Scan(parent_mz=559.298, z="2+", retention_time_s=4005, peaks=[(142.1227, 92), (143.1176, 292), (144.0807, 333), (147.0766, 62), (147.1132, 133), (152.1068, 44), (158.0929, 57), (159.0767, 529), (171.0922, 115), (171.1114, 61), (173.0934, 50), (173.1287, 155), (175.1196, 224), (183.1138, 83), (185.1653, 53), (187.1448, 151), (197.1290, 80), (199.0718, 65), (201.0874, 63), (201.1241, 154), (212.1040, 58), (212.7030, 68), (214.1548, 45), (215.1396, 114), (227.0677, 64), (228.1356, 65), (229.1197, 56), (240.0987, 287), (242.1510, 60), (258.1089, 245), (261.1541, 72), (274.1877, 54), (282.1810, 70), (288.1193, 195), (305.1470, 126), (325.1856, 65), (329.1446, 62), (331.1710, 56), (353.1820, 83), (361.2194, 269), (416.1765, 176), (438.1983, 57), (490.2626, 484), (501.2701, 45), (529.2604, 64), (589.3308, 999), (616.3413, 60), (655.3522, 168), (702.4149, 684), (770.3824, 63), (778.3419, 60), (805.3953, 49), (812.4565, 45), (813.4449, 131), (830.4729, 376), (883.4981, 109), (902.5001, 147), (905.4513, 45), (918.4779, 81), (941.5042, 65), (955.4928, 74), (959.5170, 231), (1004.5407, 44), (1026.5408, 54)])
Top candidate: SAEQIVESVR, almost certain
Chemical formula: C46H80N14O18; Calculated monoisotopic mass: 1116.5775 Da; Share of listed intensity explained: 61%; Cleavages seen: 8 of 9; Measured neutral mass: 1116.581 Da; Order not shown by the fragments: S1-A2
Annotated peaks: 175.1196 -> y1, 274.1877 -> y2, 361.2194 -> y3, 490.2626 -> y4, 589.3308 -> y5, 702.4149 -> y6, 830.4729 -> y7, 959.5170 -> y8, 159.0767 -> b2, 288.1193 -> b3, 416.1765 -> b4, 529.2604 -> b5, 158.0929 -> y1-NH3, 812.4565 -> y7-H2O, 813.4449 -> y7-NH3, 941.5042 -> y8-H2O, 501.2701 -> a5, 173.0934 -> int. AE-CO, 201.0874 -> int. AE, 201.1241 -> int. VE-CO, 214.1548 -> int. QI-CO, 229.1197 -> int. VE, 240.0987 -> int. EQ-H2O, 242.1510 -> int. QI, 258.1089 -> int. EQ, 329.1446 -> int. AEQ

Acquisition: Species of origin: Rattus norvegicus. Peptides were generated by digestion with trypsin. Run on Q Exactive, fragmented with HCD.